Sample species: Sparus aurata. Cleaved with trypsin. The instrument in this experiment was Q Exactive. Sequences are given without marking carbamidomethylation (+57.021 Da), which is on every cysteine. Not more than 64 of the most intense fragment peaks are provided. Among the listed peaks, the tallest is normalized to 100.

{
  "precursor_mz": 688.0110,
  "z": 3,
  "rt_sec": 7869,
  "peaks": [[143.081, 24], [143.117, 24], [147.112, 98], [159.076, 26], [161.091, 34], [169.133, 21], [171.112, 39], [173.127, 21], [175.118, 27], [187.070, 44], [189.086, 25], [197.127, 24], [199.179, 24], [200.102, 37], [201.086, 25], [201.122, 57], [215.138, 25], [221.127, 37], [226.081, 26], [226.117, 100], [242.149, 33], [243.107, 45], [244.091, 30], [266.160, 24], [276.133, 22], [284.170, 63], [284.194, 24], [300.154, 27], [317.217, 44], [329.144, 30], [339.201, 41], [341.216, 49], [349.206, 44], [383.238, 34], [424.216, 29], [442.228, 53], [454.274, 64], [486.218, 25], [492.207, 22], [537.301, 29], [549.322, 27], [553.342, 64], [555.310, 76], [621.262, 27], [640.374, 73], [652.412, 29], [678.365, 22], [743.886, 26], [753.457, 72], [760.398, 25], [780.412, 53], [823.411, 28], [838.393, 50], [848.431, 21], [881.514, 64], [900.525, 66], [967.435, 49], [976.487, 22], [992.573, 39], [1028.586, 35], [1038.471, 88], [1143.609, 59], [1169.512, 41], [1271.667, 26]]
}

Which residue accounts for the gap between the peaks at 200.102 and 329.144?
The separation is 129.042, consistent with glutamate (E) at residue mass 129.043.

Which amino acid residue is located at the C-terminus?
K, lysine.

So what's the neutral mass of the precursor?
The value is 2061.011 Da, the product of (m/z − 1.00728) and 3.

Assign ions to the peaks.
y1 +K = 147.112, y3 +TT = 349.206, y5 +SI = 549.322, y6 +E = 678.365, y7 +C = 838.393, y8 +E = 967.435, y9 +A = 1038.471, y10 +M = 1169.512, b2 +QA = 200.102, b3 +E = 329.144, b4 +I = 442.228, b5 +I = 555.310, y5-H2O^2+ = 266.160, b4-H2O = 424.216, b5-H2O = 537.301, IPQ internal = 339.201

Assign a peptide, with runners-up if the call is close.
* QAEIIPQLMAECESITTK (99%)
Probable co-eluting peptide: TSNQLTFQDFTQVVHGLK (3+), giving b2 = 189.086, y3 = 317.217, y4 = 454.274, y5 = 553.342, y6 = 652.412, y8 = 881.514, y9 = 1028.586, y10 = 1143.609, y11 = 1271.667